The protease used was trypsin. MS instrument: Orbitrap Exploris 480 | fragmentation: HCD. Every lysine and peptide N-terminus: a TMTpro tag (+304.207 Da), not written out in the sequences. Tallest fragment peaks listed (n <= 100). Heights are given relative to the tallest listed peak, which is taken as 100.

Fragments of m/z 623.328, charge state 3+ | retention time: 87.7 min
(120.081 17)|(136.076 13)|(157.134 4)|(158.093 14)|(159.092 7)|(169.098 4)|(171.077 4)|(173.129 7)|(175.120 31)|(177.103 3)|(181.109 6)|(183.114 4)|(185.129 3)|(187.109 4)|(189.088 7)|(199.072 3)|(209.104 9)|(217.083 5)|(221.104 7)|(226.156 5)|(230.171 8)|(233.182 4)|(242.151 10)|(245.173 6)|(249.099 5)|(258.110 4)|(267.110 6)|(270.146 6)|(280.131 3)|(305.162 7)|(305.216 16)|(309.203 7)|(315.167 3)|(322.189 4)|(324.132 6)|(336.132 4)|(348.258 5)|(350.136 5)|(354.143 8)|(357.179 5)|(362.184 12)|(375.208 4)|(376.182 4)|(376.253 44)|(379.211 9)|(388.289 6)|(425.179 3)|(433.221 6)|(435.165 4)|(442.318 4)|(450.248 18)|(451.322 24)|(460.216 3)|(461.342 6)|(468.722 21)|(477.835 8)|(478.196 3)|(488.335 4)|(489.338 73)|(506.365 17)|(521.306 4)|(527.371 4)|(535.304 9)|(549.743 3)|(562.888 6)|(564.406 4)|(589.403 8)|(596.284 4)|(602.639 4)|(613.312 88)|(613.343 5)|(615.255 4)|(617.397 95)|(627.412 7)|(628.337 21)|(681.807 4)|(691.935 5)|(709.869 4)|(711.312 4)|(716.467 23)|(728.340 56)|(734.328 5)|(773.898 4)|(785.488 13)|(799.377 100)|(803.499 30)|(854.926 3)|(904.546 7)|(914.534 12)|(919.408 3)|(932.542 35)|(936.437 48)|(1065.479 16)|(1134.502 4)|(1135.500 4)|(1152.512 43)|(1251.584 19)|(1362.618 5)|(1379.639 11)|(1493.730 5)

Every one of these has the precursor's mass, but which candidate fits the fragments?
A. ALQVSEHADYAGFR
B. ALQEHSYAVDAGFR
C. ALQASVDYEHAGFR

A, that is, ALQVSEHADYAGFR.

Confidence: confident, 99%
Assigned peaks: 120.081 = F immonium; 136.076 = Y immonium; 158.093 = y1-NH3; 169.098 = internal VS-H2O; 175.120 = y1; 181.109 = internal HA-CO; 187.109 = internal VS; 189.088 = internal SE-CO; 199.072 = internal SE-H2O; 209.104 = internal HA; 217.083 = internal SE; 242.151 = internal LQ; 249.099 = internal EH-H2O; 267.110 = internal EH; 305.162 = y2-NH3; 305.216 = tag ion; 315.167 = internal QVS; 322.189 = y2; 324.132 = internal HAD; 336.132 = internal SEH-H2O; 348.258 = a1; 350.136 = internal ADY; 354.143 = internal SEH; 362.184 = y3-NH3; 376.253 = b1; 379.211 = y3; 425.179 = internal SEHA; 433.221 = y4-NH3; 450.248 = y4; 461.342 = a2; 468.722 = y8(2+); 489.338 = b2; 535.304 = b7(2+); 589.403 = a3; 596.284 = y5-NH3; 613.312 = y5; 617.397 = b3; 628.337 = b9(2+); 681.807 = y12-NH3(2+); 709.869 = b10(2+); 711.312 = y6-NH3; 716.467 = b4; 728.340 = y6; 773.898 = b12(2+); 785.488 = b5-H2O; 799.377 = y7; 803.499 = b5; 904.546 = a6; 914.534 = b6-H2O; 919.408 = y8-NH3; 932.542 = b6; 936.437 = y8; 1065.479 = y9; 1134.502 = y10-H2O; 1135.500 = y10-H2O 13C; 1152.512 = y10; 1251.584 = y11; 1362.618 = y12-NH3; 1379.639 = y12